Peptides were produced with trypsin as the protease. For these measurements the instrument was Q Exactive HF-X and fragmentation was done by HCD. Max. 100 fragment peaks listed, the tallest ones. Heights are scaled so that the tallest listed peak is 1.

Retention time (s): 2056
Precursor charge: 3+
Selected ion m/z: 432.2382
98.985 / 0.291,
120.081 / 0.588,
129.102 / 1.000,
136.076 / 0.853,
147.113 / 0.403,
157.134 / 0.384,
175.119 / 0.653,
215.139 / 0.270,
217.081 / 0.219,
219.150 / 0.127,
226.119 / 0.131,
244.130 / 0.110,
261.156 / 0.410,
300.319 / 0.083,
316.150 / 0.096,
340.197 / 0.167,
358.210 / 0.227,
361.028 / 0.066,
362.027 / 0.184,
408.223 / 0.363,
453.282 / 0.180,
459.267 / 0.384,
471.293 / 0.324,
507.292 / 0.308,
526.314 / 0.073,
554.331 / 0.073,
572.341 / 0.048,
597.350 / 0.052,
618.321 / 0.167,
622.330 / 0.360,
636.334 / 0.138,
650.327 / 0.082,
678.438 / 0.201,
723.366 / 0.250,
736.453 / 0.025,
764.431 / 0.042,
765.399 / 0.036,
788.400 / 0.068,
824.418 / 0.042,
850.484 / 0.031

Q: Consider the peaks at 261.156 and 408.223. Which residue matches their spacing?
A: Gap 147.067: phenylalanine (F), residue mass 147.068.

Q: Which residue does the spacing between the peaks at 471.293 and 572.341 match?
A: The two peaks differ by 101.048; this matches threonine (T), residue mass 101.048.

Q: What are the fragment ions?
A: y1 +K at 147.11 | y2 +N at 261.16 | y3 +F at 408.22 | y4 +V at 507.29 | y5 +E at 636.33 | y6 +S at 723.37 | y7 +T at 824.42 | b4 at 358.21 | b5 +I at 471.29 | b6 +T at 572.34 | y1-H2O at 129.10 | y2-NH3 at 244.13 | y5-H2O at 618.32 | b4-H2O at 340.20 | b5-H2O at 453.28 | b6-H2O at 554.33 | internal-IT at 215.14 | internal-SE at 217.08 | internal-SEV at 316.15 | imm F at 120.08

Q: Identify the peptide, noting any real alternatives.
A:
1. KAASITSEVFNK (99%)